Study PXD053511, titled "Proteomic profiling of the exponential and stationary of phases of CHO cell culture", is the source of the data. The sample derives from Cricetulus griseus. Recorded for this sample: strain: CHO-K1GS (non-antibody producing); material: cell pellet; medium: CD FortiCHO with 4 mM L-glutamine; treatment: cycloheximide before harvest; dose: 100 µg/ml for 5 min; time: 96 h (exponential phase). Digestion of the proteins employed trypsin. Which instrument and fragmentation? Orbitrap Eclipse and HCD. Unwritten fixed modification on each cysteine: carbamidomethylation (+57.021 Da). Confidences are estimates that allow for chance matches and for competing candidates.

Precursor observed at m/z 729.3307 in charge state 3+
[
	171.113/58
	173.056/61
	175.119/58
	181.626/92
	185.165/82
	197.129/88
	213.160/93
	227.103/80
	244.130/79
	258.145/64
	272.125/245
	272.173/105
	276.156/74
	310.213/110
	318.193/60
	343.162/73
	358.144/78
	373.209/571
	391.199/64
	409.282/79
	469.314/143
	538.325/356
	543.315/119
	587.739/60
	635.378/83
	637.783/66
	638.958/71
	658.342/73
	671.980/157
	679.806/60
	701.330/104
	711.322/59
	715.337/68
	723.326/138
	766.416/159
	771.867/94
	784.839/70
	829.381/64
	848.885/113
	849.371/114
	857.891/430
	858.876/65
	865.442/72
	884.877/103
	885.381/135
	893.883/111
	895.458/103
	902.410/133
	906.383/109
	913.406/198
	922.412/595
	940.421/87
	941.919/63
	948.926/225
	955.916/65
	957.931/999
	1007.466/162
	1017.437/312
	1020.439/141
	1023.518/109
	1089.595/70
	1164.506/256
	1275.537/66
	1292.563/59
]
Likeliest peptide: GDVAEGDLIEHFSQFGAVEK plus a calcium ion in place of two protons (+37.947 Da), site not determined (0.90)
Annotation:
  957.931 y(17)++
  922.412 y(16)++
  857.891 y(15)++
  272.125 b(3)+
  948.926 y(17)-H2O++
  913.406 y(16)-H2O++
  1007.466 y(18)++
  671.980 y(18)+++
  1020.439 b(19)++
  723.326 precursor-H2O+++
  849.371 y(15)-NH3++
  848.885 y(15)-H2O++
  906.383 b(17)++
  771.867 y(13)++
  244.130 a(3)+
  276.156 y(2)+
  343.162 b(4)+
  865.442 y(8)+
  638.958 y(17)+++
  955.916 b(18)++
  829.381 y(14)++
  258.145 y(2)-H2O+
  173.056 b(2)+
  587.739 b(11)++
  171.113 int(VA)